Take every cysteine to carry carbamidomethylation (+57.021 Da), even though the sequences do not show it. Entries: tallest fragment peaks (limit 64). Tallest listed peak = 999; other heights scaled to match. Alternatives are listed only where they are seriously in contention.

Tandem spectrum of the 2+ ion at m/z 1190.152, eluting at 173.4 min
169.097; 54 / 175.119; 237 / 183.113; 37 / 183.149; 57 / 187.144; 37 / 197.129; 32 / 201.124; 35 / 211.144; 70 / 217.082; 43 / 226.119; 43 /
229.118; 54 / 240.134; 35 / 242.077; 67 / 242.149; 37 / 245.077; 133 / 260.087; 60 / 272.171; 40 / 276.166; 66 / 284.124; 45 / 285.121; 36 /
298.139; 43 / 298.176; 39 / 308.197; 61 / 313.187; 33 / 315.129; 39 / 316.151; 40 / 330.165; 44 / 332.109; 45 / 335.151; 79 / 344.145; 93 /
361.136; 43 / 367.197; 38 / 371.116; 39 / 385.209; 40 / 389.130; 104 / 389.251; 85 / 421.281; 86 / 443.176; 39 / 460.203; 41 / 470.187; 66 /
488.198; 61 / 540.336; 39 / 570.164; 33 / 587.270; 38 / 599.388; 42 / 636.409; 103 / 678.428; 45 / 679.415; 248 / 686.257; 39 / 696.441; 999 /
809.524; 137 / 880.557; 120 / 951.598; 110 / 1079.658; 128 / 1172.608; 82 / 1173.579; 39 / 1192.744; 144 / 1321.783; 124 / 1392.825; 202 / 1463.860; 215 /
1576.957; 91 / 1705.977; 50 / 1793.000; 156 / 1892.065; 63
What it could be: {"GSDEVVSELAAELQAALPPLLTR": "very high, 99%"}
Molecular formula: C104H175N27O36
Calculated monoisotopic mass: 2378.2693 Da
Protein match: AAA+ ATPase domain-containing protein (CHLRE_14g627576v5, A0A2K3CYE9)
Protein positions: 3895-3917
Protein's organism: Chlamydomonas reinhardtii
Order not fixed by the main ion series: G1-D3, E8-L9, P19-L20
Matched peaks:
169.097; 54 "unknown" / 175.119; 237 "y1" / 183.113; 37 "unknown" / 183.149; 57 "int(LP-28)" / 187.144; 37 "unknown" / 197.129; 32 "unknown" / 201.124; 35 "int(EV-28)" / 211.144; 70 "int(LP)" / 217.082; 43 "int(SE)" / 226.119; 43 "unknown" /
229.118; 54 "int(EV)" / 240.134; 35 "unknown" / 242.077; 67 "b3-18" / 242.149; 37 "int(LQ)" / 245.077; 133 "int(DE)" / 260.087; 60 "b3" / 272.171; 40 "unknown" / 276.166; 66 "y2" / 284.124; 45 "unknown" / 285.121; 36 "unknown" /
298.139; 43 "int(VSE-18)" / 298.176; 39 "unknown" / 308.197; 61 "int(LPP)" / 313.187; 33 "int(LQA)" / 315.129; 39 "unknown" / 316.151; 40 "int(VSE)" / 330.165; 44 "int(SEL)" / 332.109; 45 "int(SDE)" / 335.151; 79 "unknown" / 344.145; 93 "int(DEV)" /
361.136; 43 "a4" / 367.197; 38 "unknown" / 371.116; 39 "b4-18" / 385.209; 40 "int(ELAA)" / 389.130; 104 "b4" / 389.251; 85 "y3" / 421.281; 86 "int(LPPL)" / 443.176; 39 "unknown" / 460.203; 41 "a5" / 470.187; 66 "b5-18" /
488.198; 61 "b5" / 540.336; 39 "unknown" / 570.164; 33 "unknown" / 587.270; 38 "b6" / 599.388; 42 "y5" / 636.409; 103 "unknown" / 678.428; 45 "y6-18" / 679.415; 248 "y6-17" / 686.257; 39 "unknown" / 696.441; 999 "y6" /
809.524; 137 "y7" / 880.557; 120 "y8" / 951.598; 110 "y9" / 1079.658; 128 "y10" / 1172.608; 82 "unknown" / 1173.579; 39 "unknown" / 1192.744; 144 "y11" / 1321.783; 124 "y12" / 1392.825; 202 "y13" / 1463.860; 215 "y14" /
1576.957; 91 "unknown" / 1705.977; 50 "y16" / 1793.000; 156 "unknown" / 1892.065; 63 "unknown"

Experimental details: Sample source (organism): Chlamydomonas reinhardtii. Sample conditions: strain: M32; genotype: wild type; material: isolated cilia. The protease here was trypsin. MS2 spectra: HCD, acquired on Q Exactive HF.